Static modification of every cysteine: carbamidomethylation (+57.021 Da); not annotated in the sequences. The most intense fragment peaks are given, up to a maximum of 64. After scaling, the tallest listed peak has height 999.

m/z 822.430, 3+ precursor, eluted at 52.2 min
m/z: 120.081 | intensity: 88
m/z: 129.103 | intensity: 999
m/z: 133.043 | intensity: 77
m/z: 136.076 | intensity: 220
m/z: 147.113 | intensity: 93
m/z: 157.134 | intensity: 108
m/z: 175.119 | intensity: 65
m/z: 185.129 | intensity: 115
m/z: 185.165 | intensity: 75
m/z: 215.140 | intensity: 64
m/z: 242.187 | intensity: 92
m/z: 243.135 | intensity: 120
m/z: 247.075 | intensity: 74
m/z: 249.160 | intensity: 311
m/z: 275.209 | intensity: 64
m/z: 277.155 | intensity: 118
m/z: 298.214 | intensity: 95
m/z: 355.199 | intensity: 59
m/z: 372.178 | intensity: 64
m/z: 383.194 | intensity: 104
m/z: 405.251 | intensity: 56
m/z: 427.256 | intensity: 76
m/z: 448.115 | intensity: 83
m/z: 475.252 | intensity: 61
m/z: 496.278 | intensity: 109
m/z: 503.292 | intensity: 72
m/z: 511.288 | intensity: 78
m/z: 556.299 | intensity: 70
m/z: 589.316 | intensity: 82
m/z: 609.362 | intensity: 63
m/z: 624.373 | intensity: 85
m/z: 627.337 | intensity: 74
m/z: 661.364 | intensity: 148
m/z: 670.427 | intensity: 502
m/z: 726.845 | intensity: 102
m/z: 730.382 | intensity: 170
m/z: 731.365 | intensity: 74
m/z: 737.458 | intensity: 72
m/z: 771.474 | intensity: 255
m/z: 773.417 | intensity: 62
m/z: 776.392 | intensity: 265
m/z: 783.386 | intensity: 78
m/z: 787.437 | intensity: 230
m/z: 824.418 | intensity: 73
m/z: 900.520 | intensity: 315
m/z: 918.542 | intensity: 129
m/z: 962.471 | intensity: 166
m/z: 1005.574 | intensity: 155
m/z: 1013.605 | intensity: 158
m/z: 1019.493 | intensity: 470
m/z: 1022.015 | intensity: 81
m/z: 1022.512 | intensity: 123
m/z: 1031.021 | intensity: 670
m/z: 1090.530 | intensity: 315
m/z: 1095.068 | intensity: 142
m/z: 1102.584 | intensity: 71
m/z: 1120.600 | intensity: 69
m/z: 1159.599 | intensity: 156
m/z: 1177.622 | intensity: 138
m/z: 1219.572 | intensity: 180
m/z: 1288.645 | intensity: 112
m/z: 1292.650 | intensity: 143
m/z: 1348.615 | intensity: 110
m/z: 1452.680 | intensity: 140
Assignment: YLKPDGIIICDGDSFTPANLKK
Estimated probability: 0.99
Other candidates: none in contention
PTMs: only the fixed ones
Cleavages seen: 14 of 21
Neutral mass: 2464.268 Da
Residues the ladder does not order: Y1-L2, P4-I7, P17-L20
Annotation: 129.103 is y1-H2O; 1031.021 is y19++; 670.427 is y6; 900.520 is b8; 249.160 is a2; 771.474 is y7; 787.437 is b7; 136.076 is Imm-Y; 730.382 is y20+++; 1013.605 is b9; 1005.574 is y9; 1292.650 is y12; 1095.068 is y20++; 1452.680 is y13; 1177.622 is y11; 918.542 is y8; 1022.512 is y19-NH3++; 277.155 is b2; 496.278 is int. PDGII; 383.194 is int. PDGI; 726.845 is y13++; 147.113 is y1; 242.187 is int. LK; 120.081 is Imm-F; 448.115 is int. CDGD; 589.316 is y11++; 1022.015 is y19-H2O++; 783.386 is y14++; 133.043 is Imm-C(cam); 503.292 is y9++; 1102.584 is y10-H2O; 1120.600 is y10; 275.209 is y2; 609.362 is int. PDGIII; 405.251 is b3

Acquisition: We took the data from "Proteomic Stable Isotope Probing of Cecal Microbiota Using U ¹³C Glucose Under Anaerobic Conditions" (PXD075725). Experimental condition: organism: mouse cecal microbiota; treatment: 100% U-13C glucose labelling; medium: deoxygenated M9 medium with 0.3 g/L sodium thioglycolate; setting: anaerobic incubation. Digestion of the proteins employed trypsin. Note that the data were acquired on Orbitrap Fusion Lumos with HCD fragmentation.